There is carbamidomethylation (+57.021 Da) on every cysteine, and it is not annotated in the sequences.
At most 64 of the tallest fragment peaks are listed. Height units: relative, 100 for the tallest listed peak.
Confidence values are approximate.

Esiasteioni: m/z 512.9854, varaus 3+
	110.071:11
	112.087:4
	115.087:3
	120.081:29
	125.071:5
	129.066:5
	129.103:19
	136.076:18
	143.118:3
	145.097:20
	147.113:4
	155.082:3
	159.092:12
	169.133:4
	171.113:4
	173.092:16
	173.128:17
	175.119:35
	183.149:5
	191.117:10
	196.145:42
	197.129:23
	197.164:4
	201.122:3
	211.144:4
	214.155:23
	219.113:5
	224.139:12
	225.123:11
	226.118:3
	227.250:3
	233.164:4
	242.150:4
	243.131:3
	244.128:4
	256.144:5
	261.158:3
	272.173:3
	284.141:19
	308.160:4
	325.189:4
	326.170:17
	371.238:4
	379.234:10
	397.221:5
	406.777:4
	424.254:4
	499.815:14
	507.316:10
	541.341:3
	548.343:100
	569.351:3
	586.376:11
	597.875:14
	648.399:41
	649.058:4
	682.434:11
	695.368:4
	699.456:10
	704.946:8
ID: QLTVPWLLALARR
Assignment confidence: 0.99
Mods: none | Molecular formula: C72H121N21O16 | Precursor mass error: +2.8 ppm | Intensity explained: 61% | Backbone bonds with an ion: 9 of 12 | Protein match: Uncharacterized protein (MXAN_0144, Q1DFZ6) | Species: Myxococcus xanthus | Measured neutral mass: 1535.934 Da | Order not fixed by the main ion series: A9-R12
Fragment ions: immonium R-NH3 (112.09), immonium W (159.09), internal VP-CO (169.13), internal TV-CO (173.13), y(1)+ (175.12), internal VP (197.13), internal TV (201.12), a(2)+ (214.16), b(2)-H2O+ (224.14), b(2)-NH3+ (225.12), b(2)+ (242.15), internal PW-CO (256.14), internal PW (284.14), b(3)-H2O+ (325.19), b(3)-NH3+ (326.17), internal PWL (397.22), y(7)++ (406.78), b(4)-H2O+ (424.25), y(8)++ (499.82), y(9)++ (548.34), y(5)-NH3+ (569.35), y(5)+ (586.38), y(10)++ (597.88), y(11)++ (648.40), y(6)-NH3+ (682.43), y(6)+ (699.46), y(12)++ (704.95)

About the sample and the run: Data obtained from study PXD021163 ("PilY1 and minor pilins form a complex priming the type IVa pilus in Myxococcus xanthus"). Species sampled: Myxococcus xanthus DK 1622. Sample conditions: strain: DK1622 derivative. The proteins were cleaved with trypsin. The data come from Q Exactive.